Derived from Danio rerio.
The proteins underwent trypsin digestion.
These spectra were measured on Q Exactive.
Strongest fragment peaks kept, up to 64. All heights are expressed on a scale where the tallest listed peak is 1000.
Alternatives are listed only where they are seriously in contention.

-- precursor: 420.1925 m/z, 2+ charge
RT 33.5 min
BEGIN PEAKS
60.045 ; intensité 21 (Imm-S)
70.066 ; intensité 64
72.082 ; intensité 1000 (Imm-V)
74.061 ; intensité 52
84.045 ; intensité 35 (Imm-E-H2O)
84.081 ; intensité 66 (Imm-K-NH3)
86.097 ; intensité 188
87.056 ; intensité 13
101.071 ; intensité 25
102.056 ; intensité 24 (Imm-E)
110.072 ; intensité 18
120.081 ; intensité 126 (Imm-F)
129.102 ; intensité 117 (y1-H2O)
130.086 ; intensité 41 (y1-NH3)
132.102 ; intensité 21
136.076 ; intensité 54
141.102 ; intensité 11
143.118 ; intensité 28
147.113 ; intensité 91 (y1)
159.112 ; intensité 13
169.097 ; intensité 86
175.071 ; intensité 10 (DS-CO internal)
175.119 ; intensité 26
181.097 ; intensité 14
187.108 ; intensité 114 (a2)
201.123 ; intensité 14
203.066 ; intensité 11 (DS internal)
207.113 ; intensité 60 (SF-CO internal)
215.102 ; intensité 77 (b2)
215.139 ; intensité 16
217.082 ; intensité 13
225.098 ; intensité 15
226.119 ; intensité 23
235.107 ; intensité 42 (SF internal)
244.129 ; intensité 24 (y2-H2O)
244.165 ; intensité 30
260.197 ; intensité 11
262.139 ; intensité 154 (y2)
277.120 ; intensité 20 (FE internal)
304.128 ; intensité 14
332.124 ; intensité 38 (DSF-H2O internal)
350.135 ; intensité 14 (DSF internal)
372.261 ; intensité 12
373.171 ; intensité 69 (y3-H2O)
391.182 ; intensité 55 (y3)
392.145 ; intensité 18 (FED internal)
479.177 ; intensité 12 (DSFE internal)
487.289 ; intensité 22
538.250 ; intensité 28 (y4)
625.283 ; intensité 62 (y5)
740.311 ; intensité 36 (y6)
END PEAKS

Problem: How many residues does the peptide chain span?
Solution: A total of 7 residues.

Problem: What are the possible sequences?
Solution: VDSFEDK
Reliability: confident
Also possible: none

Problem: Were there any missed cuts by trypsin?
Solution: The peptide contains none.

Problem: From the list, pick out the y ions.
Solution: y1, y2, y3, y4, y5 and y6.

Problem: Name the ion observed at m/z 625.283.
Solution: Peak at m/z 625.283, assigned y5: the last 5 residues (SFEDK), charge 1+.